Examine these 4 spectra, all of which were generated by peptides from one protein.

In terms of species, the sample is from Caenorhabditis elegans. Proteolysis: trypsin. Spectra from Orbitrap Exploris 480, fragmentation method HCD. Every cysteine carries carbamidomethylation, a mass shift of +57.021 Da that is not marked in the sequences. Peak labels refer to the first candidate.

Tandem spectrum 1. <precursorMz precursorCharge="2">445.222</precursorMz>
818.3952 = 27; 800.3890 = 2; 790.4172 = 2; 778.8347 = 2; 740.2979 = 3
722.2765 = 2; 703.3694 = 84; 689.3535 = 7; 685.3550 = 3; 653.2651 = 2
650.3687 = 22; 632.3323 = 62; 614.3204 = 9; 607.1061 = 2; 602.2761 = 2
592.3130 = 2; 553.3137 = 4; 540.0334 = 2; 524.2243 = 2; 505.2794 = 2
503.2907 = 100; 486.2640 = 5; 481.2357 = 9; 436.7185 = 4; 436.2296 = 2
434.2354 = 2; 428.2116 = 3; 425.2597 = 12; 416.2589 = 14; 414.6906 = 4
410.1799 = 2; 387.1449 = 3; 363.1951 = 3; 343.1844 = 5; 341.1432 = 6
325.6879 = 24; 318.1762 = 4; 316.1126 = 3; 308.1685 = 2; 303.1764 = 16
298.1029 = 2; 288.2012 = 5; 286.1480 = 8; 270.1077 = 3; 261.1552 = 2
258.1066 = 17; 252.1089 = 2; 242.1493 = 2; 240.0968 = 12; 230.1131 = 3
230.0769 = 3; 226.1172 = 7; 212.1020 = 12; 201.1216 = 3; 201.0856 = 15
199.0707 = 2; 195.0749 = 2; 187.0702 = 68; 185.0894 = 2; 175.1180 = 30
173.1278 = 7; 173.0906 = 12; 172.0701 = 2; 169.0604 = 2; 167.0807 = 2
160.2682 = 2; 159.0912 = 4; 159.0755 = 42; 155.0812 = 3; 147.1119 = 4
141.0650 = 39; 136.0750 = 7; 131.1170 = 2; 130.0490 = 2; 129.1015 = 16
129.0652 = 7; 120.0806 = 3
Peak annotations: y1 +R = 175.1180, y2 +Q = 303.1764, y3 +L = 416.2589, y4 +S = 503.2907, y5 +E = 632.3323, y6 +A = 703.3694, y7 +D = 818.3952, b2 +AD = 187.0702, b3 +A = 258.1066, b4 +E = 387.1449, y2-NH3 = 286.1480, y4-NH3 = 486.2640, y5-H2O = 614.3204, y6-H2O = 685.3550, y6-H2O²⁺ = 343.1844, y7-H2O = 800.3890, b2-H2O = 169.0604, b3-H2O = 240.0968, a2 = 159.0755, a3 = 230.1131, int. AE-CO = 173.0906, int. SL-CO = 173.1278, int. AE = 201.0856, int. SL = 201.1216, int. LQ = 242.1493, int. DAE-H2O = 298.1029, int. DAE = 316.1126
Matches:
- ADAESLQR 0.99

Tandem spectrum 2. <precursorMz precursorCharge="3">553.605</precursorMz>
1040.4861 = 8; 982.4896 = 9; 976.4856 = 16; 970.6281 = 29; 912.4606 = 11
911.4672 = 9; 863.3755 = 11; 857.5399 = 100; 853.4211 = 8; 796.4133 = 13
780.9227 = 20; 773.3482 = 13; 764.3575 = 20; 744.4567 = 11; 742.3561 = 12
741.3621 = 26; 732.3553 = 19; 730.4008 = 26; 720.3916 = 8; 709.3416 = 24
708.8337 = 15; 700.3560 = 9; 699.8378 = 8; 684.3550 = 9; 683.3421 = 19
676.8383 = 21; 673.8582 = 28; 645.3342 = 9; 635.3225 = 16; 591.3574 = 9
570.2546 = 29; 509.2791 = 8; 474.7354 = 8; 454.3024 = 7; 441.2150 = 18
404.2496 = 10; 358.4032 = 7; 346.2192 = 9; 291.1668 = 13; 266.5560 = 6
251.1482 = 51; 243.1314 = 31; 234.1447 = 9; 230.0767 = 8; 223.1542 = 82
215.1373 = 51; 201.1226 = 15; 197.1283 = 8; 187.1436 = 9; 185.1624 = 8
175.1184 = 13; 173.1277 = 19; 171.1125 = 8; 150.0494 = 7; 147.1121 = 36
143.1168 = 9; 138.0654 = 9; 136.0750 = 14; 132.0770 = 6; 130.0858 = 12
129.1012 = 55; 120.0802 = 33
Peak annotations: y1 +K = 147.1121, y3 +M[+15.9949]F = 441.2150, y4 +E = 570.2546, y5 +L = 683.3421, y6 +L = 796.4133, y7 +D = 911.4672, y8 +E = 1040.4861, y10²⁺ +TK = 635.3225, y11²⁺ +M[+15.9949] = 708.8337, y12²⁺ +E = 773.3482, b2 +LE = 243.1314, b7 = 863.3755, y1-H2O = 129.1012, y1-NH3 = 130.0858, y8-CH4SO = 976.4856, y11-CH4SO²⁺ = 676.8383, y11-H2O²⁺ = 699.8378, y12-CH4SO²⁺ = 741.3621, y12-H2O²⁺ = 764.3575, b6-CH4SO = 684.3550, b8-CH4SO = 912.4606, a2 = 215.1373, immonium F = 120.0802, y11²⁺ 13C = 709.3416
Matches:
- LEM[+15.9949]TKEDLLEM[+15.9949]FK 0.99

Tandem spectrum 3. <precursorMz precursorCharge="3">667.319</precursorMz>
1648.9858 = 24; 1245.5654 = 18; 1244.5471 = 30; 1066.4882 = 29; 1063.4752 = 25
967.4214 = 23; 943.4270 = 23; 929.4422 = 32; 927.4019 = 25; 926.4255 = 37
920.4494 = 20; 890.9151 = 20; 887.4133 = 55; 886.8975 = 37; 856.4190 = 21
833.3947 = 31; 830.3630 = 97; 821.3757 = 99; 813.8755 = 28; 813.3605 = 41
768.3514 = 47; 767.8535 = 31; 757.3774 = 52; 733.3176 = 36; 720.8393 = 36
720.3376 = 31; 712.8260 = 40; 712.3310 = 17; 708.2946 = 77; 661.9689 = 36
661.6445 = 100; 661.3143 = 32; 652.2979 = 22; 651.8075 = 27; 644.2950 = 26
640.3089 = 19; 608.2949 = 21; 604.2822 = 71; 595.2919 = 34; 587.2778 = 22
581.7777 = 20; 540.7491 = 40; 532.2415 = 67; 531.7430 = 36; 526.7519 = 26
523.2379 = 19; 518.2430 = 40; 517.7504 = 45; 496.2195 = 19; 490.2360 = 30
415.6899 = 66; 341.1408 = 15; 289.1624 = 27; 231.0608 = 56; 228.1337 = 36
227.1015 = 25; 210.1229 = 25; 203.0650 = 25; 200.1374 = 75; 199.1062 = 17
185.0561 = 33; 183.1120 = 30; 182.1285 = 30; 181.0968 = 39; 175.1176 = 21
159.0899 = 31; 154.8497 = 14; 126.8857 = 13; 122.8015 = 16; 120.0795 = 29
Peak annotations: y1 +R = 175.1176, y6 = 708.2946, y7 +L = 821.3757, y8 +V = 920.4494, y11²⁺ +SAH = 608.2949, y12²⁺ +S = 651.8075, y13²⁺ +H = 720.3376, y14²⁺ +W = 813.3605, y15²⁺ +F = 886.8975, b2 +QV = 228.1337, b8 = 943.4270, b9²⁺ +H = 540.7491, y5-CH4SO = 587.2778, y6-CH4SO = 644.2950, y7-CH4SO = 757.3774, b2-H2O = 210.1229, b6-NH3 = 768.3514, b8-NH3 = 926.4255, b9-NH3 = 1063.4752, b9-H2O²⁺ = 531.7430, b9-NH3²⁺ = 532.2415, b10-NH3²⁺ = 581.7777, a2 = 200.1374, precursor-H2O³⁺ = 661.3143, precursor-NH3³⁺ = 661.6445, immonium F = 120.0795, immonium W = 159.0899, y13²⁺ 13C = 720.8393
Matches:
- QVFWHSSAHVLGEAM[+15.9949]ER 0.99

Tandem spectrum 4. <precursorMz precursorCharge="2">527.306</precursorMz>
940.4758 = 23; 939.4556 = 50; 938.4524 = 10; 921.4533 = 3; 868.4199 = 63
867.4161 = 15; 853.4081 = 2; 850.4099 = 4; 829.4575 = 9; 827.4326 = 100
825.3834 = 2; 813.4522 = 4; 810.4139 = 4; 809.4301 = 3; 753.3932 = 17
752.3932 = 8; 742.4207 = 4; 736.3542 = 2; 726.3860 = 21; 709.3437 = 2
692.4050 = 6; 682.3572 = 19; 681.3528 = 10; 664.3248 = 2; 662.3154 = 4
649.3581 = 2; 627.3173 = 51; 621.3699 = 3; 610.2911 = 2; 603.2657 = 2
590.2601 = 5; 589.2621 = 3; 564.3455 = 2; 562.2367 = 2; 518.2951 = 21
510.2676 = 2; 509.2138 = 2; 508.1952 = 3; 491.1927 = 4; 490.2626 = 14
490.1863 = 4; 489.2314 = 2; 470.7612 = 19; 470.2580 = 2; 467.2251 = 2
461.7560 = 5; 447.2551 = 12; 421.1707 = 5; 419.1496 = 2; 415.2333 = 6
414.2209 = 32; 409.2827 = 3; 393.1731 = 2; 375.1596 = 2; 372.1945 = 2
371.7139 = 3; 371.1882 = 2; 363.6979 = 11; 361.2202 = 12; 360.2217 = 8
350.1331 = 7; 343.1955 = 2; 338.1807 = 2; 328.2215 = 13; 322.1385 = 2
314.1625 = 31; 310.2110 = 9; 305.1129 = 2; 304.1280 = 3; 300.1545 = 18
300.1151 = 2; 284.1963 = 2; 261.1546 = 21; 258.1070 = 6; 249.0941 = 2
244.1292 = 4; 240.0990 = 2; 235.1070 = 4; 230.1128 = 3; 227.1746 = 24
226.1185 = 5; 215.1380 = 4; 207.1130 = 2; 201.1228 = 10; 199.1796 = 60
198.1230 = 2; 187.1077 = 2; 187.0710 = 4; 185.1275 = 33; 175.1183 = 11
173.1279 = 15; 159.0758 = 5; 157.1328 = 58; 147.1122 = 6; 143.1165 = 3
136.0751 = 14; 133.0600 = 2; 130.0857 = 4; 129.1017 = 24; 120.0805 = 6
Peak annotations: y1 +R = 175.1183, y3 +SV = 361.2202, y4 +E = 490.2626, y5 +H = 627.3173, y5²⁺ = 314.1625, y6 +V = 726.3860, y6²⁺ = 363.6979, y7 +T = 827.4326, y7²⁺ = 414.2209, y8²⁺ +I = 470.7612, b2 +II = 227.1746, b3 +T = 328.2215, b5 +VH = 564.3455, y5-NH3 = 610.2911, y7-H2O = 809.4301, y7-NH3 = 810.4139, y8-H2O²⁺ = 461.7560, b3-H2O = 310.2110, b4-H2O = 409.2827, a2 = 199.1796, precursor-H2O²⁺ = 518.2951, int. TV-CO = 173.1279, int. SV = 187.1077, int. TV = 201.1228, int. IT = 215.1380, int. TVH = 338.1807, int. TVHE = 467.2251
Matches:
- IITVHESVR 0.99

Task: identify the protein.
Threonine--tRNA ligase, cytoplasmic (tars-1, P52709).

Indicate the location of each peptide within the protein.
QVFWHSSAHVLGEAMER (150-166), LEMTKEDLLEMFK (218-230), ADAESLQR (288-295), IITVHESVR (622-630).

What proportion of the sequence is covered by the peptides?
6% (47 of 725 residues).